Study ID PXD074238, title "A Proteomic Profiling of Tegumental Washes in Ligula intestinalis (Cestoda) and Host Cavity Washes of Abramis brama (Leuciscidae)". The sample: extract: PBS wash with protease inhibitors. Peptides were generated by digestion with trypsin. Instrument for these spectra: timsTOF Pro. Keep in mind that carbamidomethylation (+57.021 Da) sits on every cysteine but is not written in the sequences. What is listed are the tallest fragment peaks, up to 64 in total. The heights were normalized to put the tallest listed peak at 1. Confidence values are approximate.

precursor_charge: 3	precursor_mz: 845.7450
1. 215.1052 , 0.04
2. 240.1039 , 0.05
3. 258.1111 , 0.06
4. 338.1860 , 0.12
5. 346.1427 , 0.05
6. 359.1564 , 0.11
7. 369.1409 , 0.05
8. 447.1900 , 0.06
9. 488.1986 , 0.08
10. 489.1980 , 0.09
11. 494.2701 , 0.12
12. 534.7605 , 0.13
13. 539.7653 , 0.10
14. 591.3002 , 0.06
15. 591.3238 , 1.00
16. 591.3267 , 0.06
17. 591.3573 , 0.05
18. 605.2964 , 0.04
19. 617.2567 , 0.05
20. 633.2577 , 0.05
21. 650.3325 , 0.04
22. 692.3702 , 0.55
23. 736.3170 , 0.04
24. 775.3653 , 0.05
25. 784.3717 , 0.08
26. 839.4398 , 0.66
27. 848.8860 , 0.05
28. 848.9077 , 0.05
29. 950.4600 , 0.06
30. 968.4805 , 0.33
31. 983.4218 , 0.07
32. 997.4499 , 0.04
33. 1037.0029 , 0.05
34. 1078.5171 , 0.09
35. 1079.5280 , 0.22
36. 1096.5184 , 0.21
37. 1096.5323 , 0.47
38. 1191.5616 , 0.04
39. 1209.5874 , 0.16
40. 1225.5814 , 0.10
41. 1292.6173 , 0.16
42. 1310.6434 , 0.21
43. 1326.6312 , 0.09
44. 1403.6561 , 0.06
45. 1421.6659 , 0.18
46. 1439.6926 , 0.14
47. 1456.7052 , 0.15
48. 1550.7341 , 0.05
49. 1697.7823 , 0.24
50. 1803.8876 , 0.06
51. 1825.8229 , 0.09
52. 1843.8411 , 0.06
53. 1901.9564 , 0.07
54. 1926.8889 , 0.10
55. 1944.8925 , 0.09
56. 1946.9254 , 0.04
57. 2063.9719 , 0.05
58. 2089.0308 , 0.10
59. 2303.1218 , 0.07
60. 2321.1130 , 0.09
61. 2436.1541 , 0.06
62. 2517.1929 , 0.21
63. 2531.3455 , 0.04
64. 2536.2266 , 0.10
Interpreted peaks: b2 (215.11), y2 (338.19), b3 (346.14), internal TEQ (359.16), b4 (447.19), internal TEQE (488.20), y4 (494.27), y9-H2O++ (539.77), y5 (591.32), b11++ (605.30), b6 (633.26), y6 (692.37), b14-H2O++ (775.37), b14++ (784.37), y7 (839.44), b15++ (848.89), y8-H2O (950.46), y8 (968.48), b9 (983.42), b10 (1096.52), y9 (1096.53), b11 (1209.59), y10 (1225.58), b12-H2O (1292.62), b12 (1310.64), y11 (1326.63), b13-H2O (1421.67), b13 (1439.69), y15 (1803.89), b16-H2O (1825.82), b16 (1843.84), b17-H2O (1926.89), b17 (1944.89), y18 (2089.03), y20-H2O (2303.12), y20 (2321.11), y21 (2436.15)
Plausible peptides:
1. VDMTGEVHNLITEQEFTPGVYR, 0.99
Modified residues: none
Monoisotopic mass: 2534.2111 Da
Explained intensity: 73%
Order not shown by the fragments: G5-E6, H8-N9, G19-V20, Y21-R22